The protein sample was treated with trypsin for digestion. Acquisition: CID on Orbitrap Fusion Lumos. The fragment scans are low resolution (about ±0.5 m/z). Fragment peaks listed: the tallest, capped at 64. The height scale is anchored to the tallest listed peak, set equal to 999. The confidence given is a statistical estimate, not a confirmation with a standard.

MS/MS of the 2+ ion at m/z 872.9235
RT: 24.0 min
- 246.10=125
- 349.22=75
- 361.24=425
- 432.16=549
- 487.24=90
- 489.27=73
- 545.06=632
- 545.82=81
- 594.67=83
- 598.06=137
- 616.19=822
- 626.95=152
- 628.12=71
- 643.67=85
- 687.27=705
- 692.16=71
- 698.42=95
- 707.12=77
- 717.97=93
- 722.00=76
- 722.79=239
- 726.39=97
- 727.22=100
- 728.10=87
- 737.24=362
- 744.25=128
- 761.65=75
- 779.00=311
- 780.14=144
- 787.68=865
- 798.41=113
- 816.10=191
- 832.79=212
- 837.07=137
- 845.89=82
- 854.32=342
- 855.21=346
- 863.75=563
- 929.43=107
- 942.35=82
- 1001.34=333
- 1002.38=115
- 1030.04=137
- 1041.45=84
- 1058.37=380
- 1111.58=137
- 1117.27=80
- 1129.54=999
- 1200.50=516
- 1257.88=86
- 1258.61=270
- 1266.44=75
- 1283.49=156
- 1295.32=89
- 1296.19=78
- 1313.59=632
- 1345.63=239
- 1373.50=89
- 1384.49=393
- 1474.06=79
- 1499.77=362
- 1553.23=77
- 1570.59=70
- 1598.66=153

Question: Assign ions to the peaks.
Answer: y2 +AR = 246.10, y3 +D = 361.24, y4 +A = 432.16, y5 +L = 545.06, y7 +AA = 687.27, y10 +QGE = 1001.34, y11 +Q = 1129.54, y12 +E = 1258.61, y13 +S = 1345.63, y14^2 +Q = 737.24, y15^2 +T = 787.68, b5 = 487.24, b7 +EQ = 744.25, b9 +QG = 929.43, b10 +E = 1058.37, b12 +AA = 1200.50, b13 +L = 1313.59, b14 +A = 1384.49, b15 +D = 1499.77, b16 +A = 1570.59, y8-H2O = 798.41, b7-H2O = 726.39, b7-NH3 = 727.22, b8-H2O = 854.32, b10-NH3 = 1041.45, y6 or b6 = 616.19, b11-H2O or y11-H2O = 1111.58, p-H2O^2 = 863.75, y10 isotope = 1002.38

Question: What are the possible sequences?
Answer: AVTQSEQQGEAALADAR
Reliability: 99%

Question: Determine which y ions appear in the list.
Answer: y2, y3, y4, y5, y7, y10, y11, y12, y13, y14 and y15.

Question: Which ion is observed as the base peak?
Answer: m/z 1129.54 is y11: the last 11 residues (QQGEAALADAR), charge 1+.

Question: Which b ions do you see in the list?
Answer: b5, b7, b9, b10, b12, b13, b14, b15 and b16.